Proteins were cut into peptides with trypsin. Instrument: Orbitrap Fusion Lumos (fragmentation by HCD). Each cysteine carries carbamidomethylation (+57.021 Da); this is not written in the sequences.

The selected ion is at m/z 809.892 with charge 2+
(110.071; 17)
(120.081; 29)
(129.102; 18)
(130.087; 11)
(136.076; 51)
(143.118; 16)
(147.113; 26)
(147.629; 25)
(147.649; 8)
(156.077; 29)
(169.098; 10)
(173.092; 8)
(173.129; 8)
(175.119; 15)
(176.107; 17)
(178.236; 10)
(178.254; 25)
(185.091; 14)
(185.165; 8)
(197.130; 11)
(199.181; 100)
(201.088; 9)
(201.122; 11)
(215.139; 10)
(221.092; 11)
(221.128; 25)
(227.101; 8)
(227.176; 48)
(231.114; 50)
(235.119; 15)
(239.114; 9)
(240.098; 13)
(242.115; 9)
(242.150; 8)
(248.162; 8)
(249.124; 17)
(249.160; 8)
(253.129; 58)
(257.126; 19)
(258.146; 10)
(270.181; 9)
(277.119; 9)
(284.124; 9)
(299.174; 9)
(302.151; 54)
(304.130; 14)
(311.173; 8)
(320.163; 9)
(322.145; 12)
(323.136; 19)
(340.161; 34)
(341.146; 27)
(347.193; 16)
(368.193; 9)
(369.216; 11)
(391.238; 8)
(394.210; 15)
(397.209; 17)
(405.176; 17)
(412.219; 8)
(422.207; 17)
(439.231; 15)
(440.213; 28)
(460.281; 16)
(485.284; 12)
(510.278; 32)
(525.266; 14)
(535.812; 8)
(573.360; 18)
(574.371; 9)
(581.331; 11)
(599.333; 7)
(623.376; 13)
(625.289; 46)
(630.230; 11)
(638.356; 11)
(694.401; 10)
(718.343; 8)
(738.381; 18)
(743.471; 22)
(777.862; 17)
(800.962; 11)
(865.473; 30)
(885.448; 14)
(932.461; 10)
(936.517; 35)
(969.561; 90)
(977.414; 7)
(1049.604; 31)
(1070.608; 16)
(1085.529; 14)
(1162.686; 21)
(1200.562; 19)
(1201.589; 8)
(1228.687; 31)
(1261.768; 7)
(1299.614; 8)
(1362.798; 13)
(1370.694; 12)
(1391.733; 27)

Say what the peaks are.
y1 156.077, y2 253.129, y3 340.161, y6 625.289, y7 738.381, y8 885.448, y10 1085.529, y11 1200.562, y12 1299.614, b2 249.124, b3 320.163, y2-H2O 235.119, b2-H2O 231.114, b3-H2O 302.151, a2 221.128, int(GIS) 258.146, imm(H) 110.071, imm(F) 120.081

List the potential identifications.
FTAVDAEFIDGISPH, probability 99%

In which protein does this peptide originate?
FAD dependent oxidoreductase (Moth_1949, Q2RH42), residues 192 to 206 (shared; other genes: 3).

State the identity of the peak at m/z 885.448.
Peak m/z 885.448 -> y8: the last 8 residues (FIDGISPH), charge 1+.

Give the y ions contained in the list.
y1, y2, y3, y6, y7, y8, y10, y11 and y12.